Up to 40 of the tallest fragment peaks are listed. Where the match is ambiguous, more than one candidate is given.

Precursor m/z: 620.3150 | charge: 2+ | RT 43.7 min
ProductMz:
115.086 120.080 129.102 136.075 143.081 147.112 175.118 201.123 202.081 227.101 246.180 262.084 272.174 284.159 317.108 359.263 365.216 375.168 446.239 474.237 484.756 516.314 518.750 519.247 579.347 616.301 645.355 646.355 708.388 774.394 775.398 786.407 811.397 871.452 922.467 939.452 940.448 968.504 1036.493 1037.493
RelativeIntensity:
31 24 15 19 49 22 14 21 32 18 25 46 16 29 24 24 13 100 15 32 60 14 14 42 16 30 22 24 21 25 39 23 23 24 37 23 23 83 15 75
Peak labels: 175.118 y1 +R, 519.247 y4 +SQE, 616.301 y5 +P, 939.452 y8 +EPP, 284.159 b3-NH3, 940.448 y8 iso1
Ranking: {"KATEPPPSQER": "high, 90%"}
Modifications: none; Precursor mass error: -8.1 ppm; Matched intensity: 13%; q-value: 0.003; Source protein: Leukocyte immunoglobulin-like receptor subfamily B member 2 (LILRB2, Q8N423); Location: 572-582; Organism: Homo sapiens; Residues whose order the peaks leave open: K1-T3, E4-P6, S8-E10
Apparently also in the isolation window: SNDFEELVER (2+, m/z 619.29): 202.081 b2, 317.108 b3, 516.314 y4, 645.355 y5, 774.394 y6, 1036.493 y8

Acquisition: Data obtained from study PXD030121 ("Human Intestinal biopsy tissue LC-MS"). Origin (species): Homo sapiens. Sample conditions: material: colon biopsy tissue; clinical group: severe ulcerative colitis; treatment: none (no infliximab history). Proteolysis: trypsin. Measured on Orbitrap Exploris 480 (HCD).